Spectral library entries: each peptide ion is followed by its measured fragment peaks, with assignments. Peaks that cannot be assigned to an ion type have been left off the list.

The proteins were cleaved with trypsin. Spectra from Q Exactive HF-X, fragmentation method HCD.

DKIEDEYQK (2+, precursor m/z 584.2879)
129.104, int 100 y1-H2O
924.442, int 74 y7
811.357, int 67 y6
226.122, int 54 b2-H2O
244.132, int 47 b2
357.217, int 27 b3
147.115, int 26 y1
438.237, int 25 y3
682.312, int 21 y5
567.284, int 19 y4
526.774, int 18 y8^2+
258.148, int 16 y2-NH3
275.175, int 16 y2
130.088, int 15 y1-NH3
575.780, int 15 parent-NH3^2+
575.283, int 14 parent-H2O^2+
339.207, int 13 b3-H2O
257.164, int 12 y2-H2O
793.337, int 11 y6-H2O
601.286, int 10 b5
136.077, int 9 imm Y
730.329, int 7 b6
486.261, int 7 b4
101.072, int 7 imm Q
893.395, int 6 b7
518.260, int 6 y8-NH3^2+
374.124, int 6 internal-EDE
292.133, int 6 internal-YQ
329.222, int 5 a3
227.105, int 5 b2-NH3
340.192, int 5 b3-NH3
102.057, int 4 imm E
1021.453, int 4 b8
537.188, int 4 internal-EDEY
549.277, int 3 y4-H2O
712.330, int 3 b6-H2O
Reliability: 0.99